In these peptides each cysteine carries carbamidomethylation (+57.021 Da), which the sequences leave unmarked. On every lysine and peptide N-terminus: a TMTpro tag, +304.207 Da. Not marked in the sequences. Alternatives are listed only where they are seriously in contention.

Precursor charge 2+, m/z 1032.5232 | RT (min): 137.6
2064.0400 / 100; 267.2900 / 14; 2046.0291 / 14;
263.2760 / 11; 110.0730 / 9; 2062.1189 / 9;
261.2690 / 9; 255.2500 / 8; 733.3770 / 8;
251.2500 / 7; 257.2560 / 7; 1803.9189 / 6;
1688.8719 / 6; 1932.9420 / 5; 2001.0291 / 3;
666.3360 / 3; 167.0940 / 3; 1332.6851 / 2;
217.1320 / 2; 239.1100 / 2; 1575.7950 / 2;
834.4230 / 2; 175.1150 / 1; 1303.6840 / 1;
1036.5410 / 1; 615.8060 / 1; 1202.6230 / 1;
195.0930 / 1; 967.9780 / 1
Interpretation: SMAASGNLGHTPFLDEL
Chance of being right: 0.90
Modified residues: only the fixed ones; Error: +0.0 ppm; Backbone bonds with an ion: 7 of 16; Protein: Cytochrome b-c1 complex subunit 2, mitochondrial (LOC100750822, G3IGA2); Organism: Cricetulus griseus
Ion assignments: 2064.0400 precursor | 110.0730 immonium H | 733.3770 y6 | 1803.9189 b15 | 1688.8719 b14 | 1932.9420 b16 | 666.3360 b11²⁺ | 1575.7950 b13 | 834.4230 y7 | 1036.5410 b8 | 615.8060 b10²⁺

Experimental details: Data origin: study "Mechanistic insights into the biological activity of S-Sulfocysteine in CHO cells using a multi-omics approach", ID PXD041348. Taxon: Cricetulus griseus. Recorded for this sample: run type: fraction series; strain: CHO-K1 GS; material: cells; extract: tryptic peptides, high pH reversed-phase fraction; fraction: fraction 3. The proteins had been digested by trypsin. The data come from timsTOF Pro.